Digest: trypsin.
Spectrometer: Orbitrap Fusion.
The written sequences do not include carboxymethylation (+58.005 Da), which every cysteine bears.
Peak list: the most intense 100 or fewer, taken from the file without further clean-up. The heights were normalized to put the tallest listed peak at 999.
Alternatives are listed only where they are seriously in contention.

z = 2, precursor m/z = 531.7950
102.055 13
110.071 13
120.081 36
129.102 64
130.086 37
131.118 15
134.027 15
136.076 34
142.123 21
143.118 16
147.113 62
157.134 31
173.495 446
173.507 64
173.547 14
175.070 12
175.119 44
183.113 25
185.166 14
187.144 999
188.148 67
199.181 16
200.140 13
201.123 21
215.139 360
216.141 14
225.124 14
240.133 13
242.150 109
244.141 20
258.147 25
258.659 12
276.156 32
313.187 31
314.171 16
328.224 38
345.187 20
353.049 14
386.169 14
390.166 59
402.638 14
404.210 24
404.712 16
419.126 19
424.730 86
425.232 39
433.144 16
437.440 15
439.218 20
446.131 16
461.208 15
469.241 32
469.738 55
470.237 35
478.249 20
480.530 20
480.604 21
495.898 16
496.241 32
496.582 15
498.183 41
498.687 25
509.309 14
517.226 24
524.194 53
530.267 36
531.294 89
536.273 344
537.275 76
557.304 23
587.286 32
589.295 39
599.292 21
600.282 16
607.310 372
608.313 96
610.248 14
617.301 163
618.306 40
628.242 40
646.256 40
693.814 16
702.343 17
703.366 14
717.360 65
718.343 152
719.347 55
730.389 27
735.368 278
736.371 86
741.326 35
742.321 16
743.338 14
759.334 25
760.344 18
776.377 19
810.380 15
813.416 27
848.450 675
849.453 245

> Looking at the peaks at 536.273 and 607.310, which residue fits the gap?
A gap of 71.037 fits alanine (A), residue mass 71.037.

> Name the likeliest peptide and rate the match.
TIIQAPYEK (99%)

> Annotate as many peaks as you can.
[(102.055, "E immonium"), (129.102, "y1-H2O"), (130.086, "y1-NH3"), (136.076, "Y immonium"), (147.113, "y1"), (187.144, "a2"), (188.148, "a2 M+1"), (215.139, "b2"), (216.141, "b2 M+1"), (242.150, "int(IQ)"), (258.147, "y2-H2O"), (276.156, "y2"), (313.187, "int(IQA)"), (328.224, "b3"), (390.166, "int(PYE)"), (424.730, "y7²⁺"), (425.232, "y7²⁺ M+1"), (439.218, "y3"), (509.309, "b5-H2O"), (536.273, "y4"), (537.275, "y4 M+1"), (589.295, "y5-H2O"), (607.310, "y5"), (608.313, "y5 M+1"), (717.360, "y6-H2O"), (718.343, "y6-NH3"), (719.347, "y6-NH3 M+1"), (735.368, "y6"), (736.371, "y6 M+1"), (848.450, "y7"), (849.453, "y7 M+1")]

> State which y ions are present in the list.
y1, y2, y3, y4, y5, y6 and y7.

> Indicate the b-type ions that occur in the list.
b2 and b3.

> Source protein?
Beta-1-syntrophin (A0A4X1T530), residues 481 to 489 (other genes whose proteins hold it: 6).

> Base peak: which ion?
m/z 187.144 = a2; the first 2 residues (TI), charge 1+, minus CO.